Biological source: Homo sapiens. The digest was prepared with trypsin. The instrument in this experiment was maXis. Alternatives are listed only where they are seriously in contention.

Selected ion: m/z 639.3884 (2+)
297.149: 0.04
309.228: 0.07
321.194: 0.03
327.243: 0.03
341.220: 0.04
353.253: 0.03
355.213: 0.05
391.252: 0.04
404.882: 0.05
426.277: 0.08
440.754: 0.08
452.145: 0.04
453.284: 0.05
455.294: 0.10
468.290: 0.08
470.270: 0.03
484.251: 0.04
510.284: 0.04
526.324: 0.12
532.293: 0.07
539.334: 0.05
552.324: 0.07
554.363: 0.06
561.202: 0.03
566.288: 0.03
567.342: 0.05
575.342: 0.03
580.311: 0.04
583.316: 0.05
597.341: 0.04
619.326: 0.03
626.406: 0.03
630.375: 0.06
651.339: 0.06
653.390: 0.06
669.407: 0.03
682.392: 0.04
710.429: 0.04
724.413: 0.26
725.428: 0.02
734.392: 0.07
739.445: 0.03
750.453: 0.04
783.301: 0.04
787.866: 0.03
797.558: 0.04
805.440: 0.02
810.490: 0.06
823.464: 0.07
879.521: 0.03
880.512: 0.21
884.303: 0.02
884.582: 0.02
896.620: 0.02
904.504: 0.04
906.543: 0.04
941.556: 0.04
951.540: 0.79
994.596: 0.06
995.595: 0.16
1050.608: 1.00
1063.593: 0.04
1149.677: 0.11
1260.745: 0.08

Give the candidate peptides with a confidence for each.
1. KVVAGVANALAHK, probability 99%

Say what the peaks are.
b3-H2O 309.228
b3 327.243
y3 355.213
y9^2 440.754
b10-H2O^2 453.284
b5 455.294
y4 468.290
y5 539.334
b6 554.363
y12^2 575.342
prec-H2O^2 630.375
y7 724.413
b8 739.445
b9 810.490
y8 823.464
y9 880.512
b10-NH3 906.543
y10 951.540
b11 994.596
y11 1050.608
y12 1149.677

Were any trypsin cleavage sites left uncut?
The chain stayed uncut after K1, which makes 1.